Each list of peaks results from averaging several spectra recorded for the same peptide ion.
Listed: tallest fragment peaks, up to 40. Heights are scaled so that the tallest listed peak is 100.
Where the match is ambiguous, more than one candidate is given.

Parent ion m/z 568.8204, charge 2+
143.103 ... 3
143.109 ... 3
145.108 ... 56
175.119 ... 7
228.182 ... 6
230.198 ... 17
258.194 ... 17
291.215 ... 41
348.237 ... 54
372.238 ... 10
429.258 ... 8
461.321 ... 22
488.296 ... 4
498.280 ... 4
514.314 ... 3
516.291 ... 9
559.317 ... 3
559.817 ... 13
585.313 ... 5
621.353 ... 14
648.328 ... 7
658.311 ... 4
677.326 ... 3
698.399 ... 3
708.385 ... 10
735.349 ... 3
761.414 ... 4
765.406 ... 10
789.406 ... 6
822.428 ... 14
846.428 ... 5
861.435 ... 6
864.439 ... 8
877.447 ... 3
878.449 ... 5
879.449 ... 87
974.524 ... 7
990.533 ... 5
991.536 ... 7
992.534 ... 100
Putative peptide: [+144.1021]-LGGGSC[+57.0215]LGK[+144.1021], secure, 99%
Modifications: an iTRAQ 4-plex tag on the N-terminus, carbamidomethylation on C6 and an iTRAQ 4-plex tag on K9; Elemental formula: C42[13C]6H85N13[15N]2O14S; Monoisotopic mass: 1135.6263 Da; Share of listed intensity explained: 70%; Protein: Chloroquine resistance transporter (CRT, Q8IBZ9); Protein positions: 35-43
Marked peaks: y1 = 291.215, y2 = 348.237, y3 = 461.321, y4 = 621.353, y5 = 708.385, y6 = 765.406, y7 = 822.428, y8 = 879.449, b1 = 258.194, b3 = 372.238, b4 = 429.258, b5 = 516.291, b7 = 789.406, b8 = 846.428, y8-H2O = 861.435, b5-H2O = 498.280, b6-H2O = 658.311, a1 = 230.198, a5 = 488.296, a7 = 761.414, precursor-H2O²⁺ = 559.817, whole tag = 145.108

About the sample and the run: Source organism: Plasmodium falciparum. The fragments were produced by HCD.